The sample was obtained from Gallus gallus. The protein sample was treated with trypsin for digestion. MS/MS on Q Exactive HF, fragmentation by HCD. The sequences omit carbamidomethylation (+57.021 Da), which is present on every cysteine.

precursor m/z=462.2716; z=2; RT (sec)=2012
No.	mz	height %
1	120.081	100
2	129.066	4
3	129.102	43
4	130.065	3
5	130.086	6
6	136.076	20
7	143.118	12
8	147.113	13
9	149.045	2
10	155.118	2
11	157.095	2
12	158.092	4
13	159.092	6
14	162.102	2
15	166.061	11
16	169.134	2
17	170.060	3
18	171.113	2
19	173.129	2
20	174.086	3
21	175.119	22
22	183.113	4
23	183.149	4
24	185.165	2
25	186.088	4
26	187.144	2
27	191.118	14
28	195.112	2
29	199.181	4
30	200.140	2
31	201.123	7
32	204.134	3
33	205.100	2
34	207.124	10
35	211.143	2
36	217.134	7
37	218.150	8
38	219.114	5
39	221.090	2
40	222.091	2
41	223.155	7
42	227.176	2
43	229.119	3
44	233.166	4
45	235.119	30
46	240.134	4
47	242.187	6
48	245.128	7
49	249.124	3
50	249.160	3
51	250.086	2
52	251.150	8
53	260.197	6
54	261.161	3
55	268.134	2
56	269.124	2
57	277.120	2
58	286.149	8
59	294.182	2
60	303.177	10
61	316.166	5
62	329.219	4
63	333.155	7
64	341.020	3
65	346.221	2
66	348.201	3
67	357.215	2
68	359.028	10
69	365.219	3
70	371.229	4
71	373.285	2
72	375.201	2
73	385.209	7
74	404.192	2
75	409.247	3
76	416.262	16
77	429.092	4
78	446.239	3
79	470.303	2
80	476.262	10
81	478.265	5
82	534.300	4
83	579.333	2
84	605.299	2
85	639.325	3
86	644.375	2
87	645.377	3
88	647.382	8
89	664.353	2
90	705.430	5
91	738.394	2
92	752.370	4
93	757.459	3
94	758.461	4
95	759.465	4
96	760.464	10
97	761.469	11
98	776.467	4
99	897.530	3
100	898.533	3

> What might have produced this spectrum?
{"FAANFLIK": "99%"}

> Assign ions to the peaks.
y1	147.11
y2	260.20
y3	373.29
y6	705.43
y7	776.47
b2	219.11
b4	404.19
b6	664.35
y1-H2O	129.10
y1-NH3	130.09
y2-H2O	242.19
a2	191.12
int ANF	333.16
int NFL	375.20
int ANFL	446.24
Imm-F	120.08

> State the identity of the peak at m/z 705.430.
That's y6 at m/z 705.430, in other words the last 6 residues (ANFLIK), charge 1+.